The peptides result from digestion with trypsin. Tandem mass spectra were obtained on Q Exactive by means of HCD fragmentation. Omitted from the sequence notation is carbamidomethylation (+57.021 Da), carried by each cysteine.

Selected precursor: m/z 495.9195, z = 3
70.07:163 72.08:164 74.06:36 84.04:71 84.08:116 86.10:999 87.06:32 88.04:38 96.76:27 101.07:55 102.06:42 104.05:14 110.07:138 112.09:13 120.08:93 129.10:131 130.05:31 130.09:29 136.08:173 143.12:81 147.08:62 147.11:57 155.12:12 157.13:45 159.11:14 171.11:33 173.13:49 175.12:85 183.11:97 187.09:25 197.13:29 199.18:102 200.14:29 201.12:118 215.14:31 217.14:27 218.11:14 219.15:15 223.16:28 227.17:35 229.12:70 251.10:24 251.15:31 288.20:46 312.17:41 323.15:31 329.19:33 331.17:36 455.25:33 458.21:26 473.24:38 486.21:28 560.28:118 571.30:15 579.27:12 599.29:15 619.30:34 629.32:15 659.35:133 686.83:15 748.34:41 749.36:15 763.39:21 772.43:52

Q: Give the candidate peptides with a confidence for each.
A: {"LDYGQHIVSGSPGR": "confident"}

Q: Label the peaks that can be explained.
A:
86.10: L/I immonium
136.08: Y immonium
72.08: V immonium
70.07: P immonium
110.07: H immonium
659.35: y7
201.12: a2
560.28: y6
175.12: y1
84.04: Q-NH3 immonium
229.12: b2
101.07: Q immonium
772.43: y8
312.17: y3-NH3
88.04: D immonium
473.24: y5
619.30: b12-NH3^2+
455.25: y9^2+
329.19: y3
323.15: internal-GQH
251.15: internal-HI
486.21: internal-YGQH
223.16: internal-HI-CO
629.32: y12^2+
686.83: y13^2+
112.09: R-NH3 immonium

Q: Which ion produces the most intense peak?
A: Peak m/z 86.10 -> L/I immonium: the immonium ion of leucine or isoleucine.